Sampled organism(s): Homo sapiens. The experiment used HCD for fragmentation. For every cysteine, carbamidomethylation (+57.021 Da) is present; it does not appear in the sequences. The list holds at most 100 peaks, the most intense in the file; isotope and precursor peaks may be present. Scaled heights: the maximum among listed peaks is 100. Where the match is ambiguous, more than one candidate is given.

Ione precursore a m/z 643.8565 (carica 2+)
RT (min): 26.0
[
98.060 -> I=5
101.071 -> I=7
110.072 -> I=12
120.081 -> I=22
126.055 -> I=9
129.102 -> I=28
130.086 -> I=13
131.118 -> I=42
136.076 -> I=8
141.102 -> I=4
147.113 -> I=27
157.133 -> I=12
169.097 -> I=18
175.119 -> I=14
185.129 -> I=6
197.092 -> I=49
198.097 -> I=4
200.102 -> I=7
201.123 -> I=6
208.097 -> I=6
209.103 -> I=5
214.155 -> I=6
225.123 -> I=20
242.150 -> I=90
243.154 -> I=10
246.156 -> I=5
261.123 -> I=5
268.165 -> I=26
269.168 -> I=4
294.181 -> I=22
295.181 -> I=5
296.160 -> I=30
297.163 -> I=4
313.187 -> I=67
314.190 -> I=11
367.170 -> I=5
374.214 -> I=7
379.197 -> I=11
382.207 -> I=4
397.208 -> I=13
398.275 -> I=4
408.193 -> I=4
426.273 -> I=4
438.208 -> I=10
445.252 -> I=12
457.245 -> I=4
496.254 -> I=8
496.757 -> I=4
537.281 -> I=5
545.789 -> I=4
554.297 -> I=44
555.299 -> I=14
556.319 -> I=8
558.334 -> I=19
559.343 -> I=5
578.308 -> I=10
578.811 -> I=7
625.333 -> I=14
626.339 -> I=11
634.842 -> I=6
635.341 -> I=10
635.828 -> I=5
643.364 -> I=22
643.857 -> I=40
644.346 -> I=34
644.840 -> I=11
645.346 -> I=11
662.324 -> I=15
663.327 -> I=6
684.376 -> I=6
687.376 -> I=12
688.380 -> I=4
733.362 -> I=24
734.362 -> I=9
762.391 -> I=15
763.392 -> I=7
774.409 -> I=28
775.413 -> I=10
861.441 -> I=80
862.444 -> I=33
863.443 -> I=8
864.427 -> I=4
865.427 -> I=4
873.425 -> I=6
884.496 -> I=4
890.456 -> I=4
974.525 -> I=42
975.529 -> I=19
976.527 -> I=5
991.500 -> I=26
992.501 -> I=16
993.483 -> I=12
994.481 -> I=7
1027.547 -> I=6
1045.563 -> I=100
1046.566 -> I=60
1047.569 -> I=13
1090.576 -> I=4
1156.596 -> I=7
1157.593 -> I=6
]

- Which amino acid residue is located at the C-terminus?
  Arginine [R].

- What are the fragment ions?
  y1 175.119
y2 246.156
y3 374.214
y4 445.252
y5 558.334
y6 687.376
y7 774.409
y8 861.441
y9 974.525
y10 1045.563
b2 242.150
b3 313.187
b4 426.273
y7-NH3++ 379.197
y10-H2O 1027.547
y11-NH3 1156.596
y11-H2O++ 578.308
b2-NH3 225.123
b3-NH3 296.160
a2 214.155
a4 398.275
precursor-NH3++ 635.341
precursor++ 643.857
internal-AL-CO 157.133
internal-AL 185.129
internal-QA 200.102
internal-LS 201.123
Imm-Q 101.071
b2 isotope 243.154
b3-NH3 isotope 297.163
b3 isotope 314.190
y11-H2O++ isotope 578.811
y6 isotope 688.380
y7 isotope 775.413
y8 isotope 862.444
y8 2nd isotope 863.443
y9 isotope 975.529
y9 2nd isotope 976.527
y10 isotope 1046.566
y10 2nd isotope 1047.569
y11-NH3 isotope 1157.593

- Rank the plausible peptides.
  LQALSSELAQAR, probability 0.99

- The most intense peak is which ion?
  m/z 1045.563 is identified as y10, representing the last 10 residues (ALSSELAQAR), charge 1+.

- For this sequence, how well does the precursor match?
  Calculated m/z: 643.8568; error: -0.4 ppm.

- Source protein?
  Radixin (RDX, P35241), residues 528 to 539.

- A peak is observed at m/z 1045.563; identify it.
  That's y10 at m/z 1045.563, in other words the last 10 residues (ALSSELAQAR), charge 1+.